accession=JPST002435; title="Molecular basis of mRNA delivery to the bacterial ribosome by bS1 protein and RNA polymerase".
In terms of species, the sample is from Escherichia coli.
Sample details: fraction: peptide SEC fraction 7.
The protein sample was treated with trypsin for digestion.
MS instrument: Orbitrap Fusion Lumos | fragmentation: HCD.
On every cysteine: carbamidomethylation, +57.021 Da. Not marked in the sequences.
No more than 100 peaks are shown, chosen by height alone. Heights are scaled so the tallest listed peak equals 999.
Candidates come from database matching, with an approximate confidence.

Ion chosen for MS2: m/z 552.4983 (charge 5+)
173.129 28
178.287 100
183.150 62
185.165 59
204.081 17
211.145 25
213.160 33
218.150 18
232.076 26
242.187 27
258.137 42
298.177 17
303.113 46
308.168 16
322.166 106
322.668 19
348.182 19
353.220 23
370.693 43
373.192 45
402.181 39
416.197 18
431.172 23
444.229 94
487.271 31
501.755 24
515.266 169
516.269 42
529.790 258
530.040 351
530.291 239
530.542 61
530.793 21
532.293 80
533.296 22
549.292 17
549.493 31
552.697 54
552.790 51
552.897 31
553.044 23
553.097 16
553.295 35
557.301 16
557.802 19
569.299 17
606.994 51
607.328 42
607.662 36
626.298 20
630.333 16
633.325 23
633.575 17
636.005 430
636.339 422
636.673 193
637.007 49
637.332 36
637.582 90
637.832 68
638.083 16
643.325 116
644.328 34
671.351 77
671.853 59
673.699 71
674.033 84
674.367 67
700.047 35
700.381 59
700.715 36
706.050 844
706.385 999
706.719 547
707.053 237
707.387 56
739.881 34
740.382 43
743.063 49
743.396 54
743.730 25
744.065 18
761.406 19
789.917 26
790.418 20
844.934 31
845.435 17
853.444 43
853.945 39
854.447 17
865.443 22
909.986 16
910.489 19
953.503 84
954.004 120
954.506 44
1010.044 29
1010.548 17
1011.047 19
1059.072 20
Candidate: VLCAAQPLSIQVHPNKHNSEIGFAK, 99%
Modified residues: only the fixed ones
Chemical formula: C122H196N36O35S
Calculated monoisotopic mass: 2757.4385 Da
Precursor error: +6.0 ppm
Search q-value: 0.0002
From protein: Mannose-6-phosphate isomerase (manA, P00946)
Protein positions: 87-111
Organism: Escherichia coli
Precursor neutral mass: 2757.455 Da
Annotated peaks: 183.150 internal PL-CO; 185.165 a2; 204.081 internal CA-CO; 211.145 internal PL; 213.160 b2; 218.150 y2; 232.076 internal CA; 298.177 internal PLS; 303.113 internal CAA; 373.192 b3; 416.197 internal LCAA; 431.172 internal CAAQ; 444.229 b4; 487.271 a5; 501.755 y9++; 515.266 b5; 516.269 b5 iso1; 569.299 y15+++; 606.994 y16+++; 607.328 y16+++ iso1; 607.662 y16+++ iso2; 626.298 b6-NH3; 636.005 y17+++; 636.339 y17+++ iso1; 636.673 y17+++ iso2; 637.007 y17+++ iso3; 643.325 b6; 644.328 b6 iso1; 671.351 y12++; 671.853 y12++ iso1; 673.699 y18+++; 674.033 y18+++ iso1; 674.367 y18+++ iso2; 700.381 b13-H2O++; 706.050 y19+++; 706.385 y19+++ iso1; 706.719 y19+++ iso2; 707.053 y19+++ iso3; 739.881 y13++; 740.382 b7; 844.934 y15-NH3++; 845.435 y15-NH3++ iso1; 853.444 y15++; 853.945 y15++ iso1; 854.447 y15++ iso2; 865.443 y8; 909.986 y16++; 910.489 y16++ iso1; 953.503 y17++; 954.004 y17++ iso1; 954.506 y17++ iso2; 1010.044 y18++; 1010.548 y18++ iso1; 1011.047 y18++ iso2